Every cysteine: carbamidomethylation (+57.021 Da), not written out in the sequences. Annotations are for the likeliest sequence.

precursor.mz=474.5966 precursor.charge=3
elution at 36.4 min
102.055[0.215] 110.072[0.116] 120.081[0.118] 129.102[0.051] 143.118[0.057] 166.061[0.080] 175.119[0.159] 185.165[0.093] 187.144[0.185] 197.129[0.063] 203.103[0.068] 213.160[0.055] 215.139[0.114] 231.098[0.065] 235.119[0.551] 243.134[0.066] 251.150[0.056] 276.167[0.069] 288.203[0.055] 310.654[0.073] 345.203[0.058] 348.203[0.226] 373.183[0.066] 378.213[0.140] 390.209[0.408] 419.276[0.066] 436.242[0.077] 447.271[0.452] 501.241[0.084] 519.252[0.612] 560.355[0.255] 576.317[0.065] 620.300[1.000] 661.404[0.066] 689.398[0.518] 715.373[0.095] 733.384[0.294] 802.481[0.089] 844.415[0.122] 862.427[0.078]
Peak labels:
ion	m/z
immonium E	102.055
immonium H	110.072
y1	175.119
int LV-CO	185.165
int LT-CO	187.144
int LT-H2O	197.129
int TE-CO	203.103
int LV	213.160
int LT	215.139
int TE	231.098
b2	235.119
int IE	243.134
int HL	251.150
y2	276.167
y5²⁺	310.654
b6²⁺	345.203
b3	348.203
y3-NH3	373.183
y3	390.209
a4	419.276
b4	447.271
y4-H2O	501.241
y4	519.252
b5	560.355
y5	620.300
a6	661.404
b6	689.398
y6-H2O	715.373
y6	733.384
b7	802.481
y7-H2O	844.415
y7	862.427
Proposed sequence: PHLVIELTENTR, very strong, 99%
Modifications: none; Chemical formula: C62H104N18O20; Calculated mass: 1420.7674 Da; Matched intensity: 91%; Protein: 5-carboxymethyl-2-hydroxymuconate isomerase (H16_B1250, Q0K1T4); Taxon: Cupriavidus necator; Neutral mass: 1420.768 Da

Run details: Sample origin: Cupriavidus necator H16. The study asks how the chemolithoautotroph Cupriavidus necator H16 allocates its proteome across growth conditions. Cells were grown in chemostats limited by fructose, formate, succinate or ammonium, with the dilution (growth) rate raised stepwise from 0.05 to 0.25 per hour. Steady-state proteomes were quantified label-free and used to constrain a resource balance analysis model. Conditions of this sample: strain: H16 (DSM 428); genome: GCA_000009285.2; material: whole cells; setting: chemostat steady state; medium: minimal medium, ammonium limitation (fructose carbon source); dilution rate: 0.20 per hour. The sample was digested using trypsin. Instrument: Q Exactive HF (fragmentation by HCD).